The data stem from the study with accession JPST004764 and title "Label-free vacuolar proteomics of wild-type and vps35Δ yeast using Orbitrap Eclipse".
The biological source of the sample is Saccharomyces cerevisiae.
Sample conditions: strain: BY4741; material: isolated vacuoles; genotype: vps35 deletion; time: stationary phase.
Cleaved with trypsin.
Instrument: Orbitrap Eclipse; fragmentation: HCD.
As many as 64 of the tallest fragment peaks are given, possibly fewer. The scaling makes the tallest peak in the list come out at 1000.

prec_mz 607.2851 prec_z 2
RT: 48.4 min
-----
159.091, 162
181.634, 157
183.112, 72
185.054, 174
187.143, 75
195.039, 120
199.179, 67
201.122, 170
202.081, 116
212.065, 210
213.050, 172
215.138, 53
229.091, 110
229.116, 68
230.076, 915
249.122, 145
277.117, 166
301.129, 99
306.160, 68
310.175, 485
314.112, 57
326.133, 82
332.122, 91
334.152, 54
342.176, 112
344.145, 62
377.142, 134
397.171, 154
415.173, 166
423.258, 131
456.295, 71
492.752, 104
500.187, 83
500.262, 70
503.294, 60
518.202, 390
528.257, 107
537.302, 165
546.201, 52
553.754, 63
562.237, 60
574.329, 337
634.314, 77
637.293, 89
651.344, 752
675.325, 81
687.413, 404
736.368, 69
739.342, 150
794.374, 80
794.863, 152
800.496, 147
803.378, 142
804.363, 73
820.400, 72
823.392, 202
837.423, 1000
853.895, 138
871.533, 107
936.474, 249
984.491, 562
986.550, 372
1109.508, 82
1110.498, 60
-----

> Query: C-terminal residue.
K = lysine.

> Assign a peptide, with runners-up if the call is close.
DNFWNNIYK (prob. 99%)

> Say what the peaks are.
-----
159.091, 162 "imm W"
181.634, 157 "?"
183.112, 72 "?"
185.054, 174 "?"
187.143, 75 "?"
195.039, 120 "?"
199.179, 67 "?"
201.122, 170 "?"
202.081, 116 "a2"
212.065, 210 "b2-H2O"
213.050, 172 "b2-NH3"
215.138, 53 "?"
229.091, 110 "internal NN"
229.116, 68 "?"
230.076, 915 "b2"
249.122, 145 "?"
277.117, 166 "?"
301.129, 99 "internal WN"
306.160, 68 "internal FW-CO"
310.175, 485 "y2"
314.112, 57 "?"
326.133, 82 "?"
332.122, 91 "?"
334.152, 54 "internal FW"
342.176, 112 "internal NNI"
344.145, 62 "?"
377.142, 134 "b3"
397.171, 154 "?"
415.173, 166 "internal WNN"
423.258, 131 "y3"
456.295, 71 "?"
492.752, 104 "y7^2"
500.187, 83 "?"
500.262, 70 "?"
503.294, 60 "?"
518.202, 390 "?"
528.257, 107 "internal WNNI"
537.302, 165 "y4"
546.201, 52 "b4-NH3"
553.754, 63 "?"
562.237, 60 "internal NFWN"
574.329, 337 "?"
634.314, 77 "y5-NH3"
637.293, 89 "?"
651.344, 752 "y5"
675.325, 81 "?"
687.413, 404 "?"
736.368, 69 "?"
739.342, 150 "?"
794.374, 80 "?"
794.863, 152 "?"
800.496, 147 "?"
803.378, 142 "?"
804.363, 73 "?"
820.400, 72 "y6-NH3"
823.392, 202 "?"
837.423, 1000 "y6"
853.895, 138 "?"
871.533, 107 "?"
936.474, 249 "?"
984.491, 562 "y7"
986.550, 372 "?"
1109.508, 82 "?"
1110.498, 60 "?"
-----
Apparently also in the isolation window: EVDALIAQLSR, charge 2, m/z 607.84; its peaks: b2 (229.116); b3 (344.145); y4 (503.294); y5 (574.329); y6 (687.413); y7 (800.496); y8 (871.533)